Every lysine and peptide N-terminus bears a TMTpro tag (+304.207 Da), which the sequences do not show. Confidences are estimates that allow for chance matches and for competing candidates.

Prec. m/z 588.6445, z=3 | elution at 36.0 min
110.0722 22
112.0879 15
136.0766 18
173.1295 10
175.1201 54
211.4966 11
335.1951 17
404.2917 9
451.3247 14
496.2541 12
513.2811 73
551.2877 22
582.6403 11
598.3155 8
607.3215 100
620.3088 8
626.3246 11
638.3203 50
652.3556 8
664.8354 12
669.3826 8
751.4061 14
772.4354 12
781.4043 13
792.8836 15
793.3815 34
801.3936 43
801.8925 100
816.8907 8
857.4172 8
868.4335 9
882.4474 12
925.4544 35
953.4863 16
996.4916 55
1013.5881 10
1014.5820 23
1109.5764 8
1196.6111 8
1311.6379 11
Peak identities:
- 175.1201: y(1) +R
- 513.2811: y(5)
- 669.3826: y(6) +R
- 335.1951: y(6)^2+
- 607.3215: y(12)^2+
- 664.8354: y(13)^2+ +D
- 551.2877: b(2) +MD
- 638.3203: b(3) +S
- 751.4061: b(4) +I
- 626.3246: b(9)^2+
- 496.2541: y(5)-NH3
- 652.3556: y(6)-NH3
- 781.4043: y(7)-NH3
- 868.4335: y(8)-NH3
- 925.4544: y(9)-NH3
- 996.4916: y(10)-NH3
- 1109.5764: y(11)-NH3
- 1196.6111: y(12)-NH3
- 598.3155: y(12)-H2O^2+
- 1311.6379: y(13)-NH3
- 620.3088: b(3)-H2O
- 582.6403: precursor-H2O^3+
- 112.0879: R-NH3 immonium
Sequence: MDSIAGSERPGPSR
Conf.: confident
PTMs: only the fixed ones
Elemental formula: C66[13C]7H123N21[15N]2O25S
Explained intensity: 61%
Bonds covered: 7 of 13
From protein: 17S U2 SnRNP complex component HTATSF1 (Htatsf1, Q8BGC0)
Location: 386-399
Species: Mus musculus
Observed mass: 1762.912 Da

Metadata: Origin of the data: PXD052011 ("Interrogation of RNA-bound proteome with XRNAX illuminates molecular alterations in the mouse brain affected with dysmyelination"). The sample was sourced from Mus musculus. Sample conditions: material: whole brain. For digestion, trypsin was used. MS instrument: Q Exactive HF-X | fragmentation: HCD.